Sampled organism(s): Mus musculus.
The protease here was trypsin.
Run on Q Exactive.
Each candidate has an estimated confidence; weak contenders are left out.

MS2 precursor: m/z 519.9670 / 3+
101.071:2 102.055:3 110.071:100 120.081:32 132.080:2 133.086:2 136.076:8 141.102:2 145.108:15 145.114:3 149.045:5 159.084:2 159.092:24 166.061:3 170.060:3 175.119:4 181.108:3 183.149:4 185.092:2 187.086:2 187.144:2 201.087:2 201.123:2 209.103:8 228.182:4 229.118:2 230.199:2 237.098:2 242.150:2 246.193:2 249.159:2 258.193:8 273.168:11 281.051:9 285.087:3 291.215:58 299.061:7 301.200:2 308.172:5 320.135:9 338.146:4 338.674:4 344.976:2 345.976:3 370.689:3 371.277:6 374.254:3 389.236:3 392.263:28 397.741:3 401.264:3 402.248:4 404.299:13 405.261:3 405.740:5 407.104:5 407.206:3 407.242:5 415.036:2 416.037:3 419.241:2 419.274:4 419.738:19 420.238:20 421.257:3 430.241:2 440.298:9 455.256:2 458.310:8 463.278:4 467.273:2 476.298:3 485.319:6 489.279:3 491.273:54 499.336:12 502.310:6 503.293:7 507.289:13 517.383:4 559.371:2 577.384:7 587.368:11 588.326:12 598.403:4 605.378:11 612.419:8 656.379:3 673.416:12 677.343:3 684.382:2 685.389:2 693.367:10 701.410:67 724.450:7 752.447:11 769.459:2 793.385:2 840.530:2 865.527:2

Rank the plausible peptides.
* [iTRAQ4plex]-LLSFFLWDTK[iTRAQ4plex]	secure

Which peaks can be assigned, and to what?
| m/z | ion |
|---|---|
| 120.081 | F immonium |
| 145.108 | cleaved tag |
| 159.092 | W immonium |
| 230.199 | a1 |
| 258.193 | b1 |
| 291.215 | y1 |
| 338.674 | y4-NH3++ |
| 371.277 | b2 |
| 374.254 | y2-H2O |
| 392.263 | y2 |
| 440.298 | b3-H2O |
| 458.310 | b3 |
| 489.279 | y3-H2O |
| 507.289 | y3 |
| 577.384 | a4 |
| 587.368 | b4-H2O |
| 605.378 | b4 |
| 693.367 | y4 |
| 724.450 | a5 |
| 752.447 | b5 |
| 865.527 | b6 |

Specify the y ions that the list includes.
y1, y2, y3 and y4.

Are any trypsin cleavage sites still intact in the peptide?
None present.